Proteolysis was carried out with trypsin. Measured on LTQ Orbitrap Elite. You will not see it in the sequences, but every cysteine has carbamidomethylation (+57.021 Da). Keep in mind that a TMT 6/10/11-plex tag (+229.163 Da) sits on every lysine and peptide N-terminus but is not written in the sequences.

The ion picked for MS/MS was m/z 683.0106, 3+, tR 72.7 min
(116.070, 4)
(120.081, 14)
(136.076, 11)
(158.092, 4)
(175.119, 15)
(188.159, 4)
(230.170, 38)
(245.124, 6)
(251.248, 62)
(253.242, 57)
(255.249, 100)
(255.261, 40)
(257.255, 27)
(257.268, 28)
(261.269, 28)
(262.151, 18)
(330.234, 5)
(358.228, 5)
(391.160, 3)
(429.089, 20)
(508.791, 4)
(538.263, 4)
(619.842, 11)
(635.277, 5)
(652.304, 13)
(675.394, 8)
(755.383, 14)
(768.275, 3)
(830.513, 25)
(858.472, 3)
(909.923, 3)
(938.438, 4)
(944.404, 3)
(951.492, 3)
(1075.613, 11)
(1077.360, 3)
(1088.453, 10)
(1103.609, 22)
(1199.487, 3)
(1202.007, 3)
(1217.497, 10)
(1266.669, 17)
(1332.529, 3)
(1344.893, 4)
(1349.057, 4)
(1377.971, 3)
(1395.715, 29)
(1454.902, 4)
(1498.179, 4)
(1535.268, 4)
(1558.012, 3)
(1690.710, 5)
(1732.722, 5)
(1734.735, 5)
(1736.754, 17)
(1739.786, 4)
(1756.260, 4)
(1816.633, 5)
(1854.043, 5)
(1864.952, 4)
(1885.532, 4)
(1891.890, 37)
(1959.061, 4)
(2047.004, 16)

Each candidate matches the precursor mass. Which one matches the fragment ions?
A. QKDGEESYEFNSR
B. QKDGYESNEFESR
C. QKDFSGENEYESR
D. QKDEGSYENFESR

D fits best. The b and y ions that match come to 9 for A, 9 for B, 6 for C and 15 for D.

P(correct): 99%
What each peak is: imm. F at 120.081 | imm. Y at 136.076 | y1-NH3+ at 158.092 | y1+ at 175.119 | cleaved tag at 230.170 | y2-NH3+ at 245.124 | y2+ at 262.151 | a1+ at 330.234 | b1+ at 358.228 | internal ENF at 391.160 | b5++ at 508.791 | y4+ at 538.263 | y5-NH3+ at 635.277 | y5+ at 652.304 | b9++ at 755.383 | b3+ at 830.513 | y7+ at 944.404 | a6+ at 1075.613 | y9+ at 1088.453 | b6+ at 1103.609 | y10-H2O+ at 1199.487 | y10+ at 1217.497 | b7+ at 1266.669 | y11+ at 1332.529 | b8+ at 1395.715 | prec+ at 2047.004